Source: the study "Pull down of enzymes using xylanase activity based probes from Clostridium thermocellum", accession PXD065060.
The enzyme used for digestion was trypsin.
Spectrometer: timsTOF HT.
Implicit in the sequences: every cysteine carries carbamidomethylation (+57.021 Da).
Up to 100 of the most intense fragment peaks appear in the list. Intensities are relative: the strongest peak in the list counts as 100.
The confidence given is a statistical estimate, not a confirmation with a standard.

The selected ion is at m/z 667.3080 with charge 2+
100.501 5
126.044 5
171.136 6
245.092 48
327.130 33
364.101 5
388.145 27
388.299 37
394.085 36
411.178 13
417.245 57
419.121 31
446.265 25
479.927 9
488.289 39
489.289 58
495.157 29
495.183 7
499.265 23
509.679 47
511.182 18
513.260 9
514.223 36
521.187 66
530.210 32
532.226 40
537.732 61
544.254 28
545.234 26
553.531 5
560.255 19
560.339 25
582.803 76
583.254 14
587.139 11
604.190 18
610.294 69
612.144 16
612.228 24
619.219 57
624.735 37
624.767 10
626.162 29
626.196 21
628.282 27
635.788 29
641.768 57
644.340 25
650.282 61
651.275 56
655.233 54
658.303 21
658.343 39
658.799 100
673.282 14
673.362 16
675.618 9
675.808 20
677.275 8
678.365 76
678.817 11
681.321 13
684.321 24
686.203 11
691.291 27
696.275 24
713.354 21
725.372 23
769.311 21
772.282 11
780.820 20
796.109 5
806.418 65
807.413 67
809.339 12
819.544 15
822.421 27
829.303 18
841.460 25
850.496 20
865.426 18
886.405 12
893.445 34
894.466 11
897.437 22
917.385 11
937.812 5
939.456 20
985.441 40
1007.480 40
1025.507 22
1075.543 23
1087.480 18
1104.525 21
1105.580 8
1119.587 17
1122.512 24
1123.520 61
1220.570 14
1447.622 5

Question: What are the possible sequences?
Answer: NPDNSQW[Trp->Kynurenin]ALER
Match confidence: high, 90%

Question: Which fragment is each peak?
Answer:
- 327.130: b3
- 417.245: y3
- 488.289: y4
- 511.182: b5-NH3
- 610.294: y10++
- 658.303: p-H2O++
- 658.799: p-NH3++
- 678.365: y5
- 806.418: y6
- 829.303: b7-NH3
- 893.445: y7
- 917.385: b8
- 1007.480: y8
- 1104.525: y9-H2O
- 1122.512: y9

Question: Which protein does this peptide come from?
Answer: Beta-xylanase (Cthe_1838, A3DGI0), residues 474 to 484.

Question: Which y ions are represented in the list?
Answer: y3, y4, y5, y6, y7, y8, y9 and y10.

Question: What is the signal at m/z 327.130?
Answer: The signal at m/z 327.130 is annotated b3: the first 3 residues (NPD), charge 1+.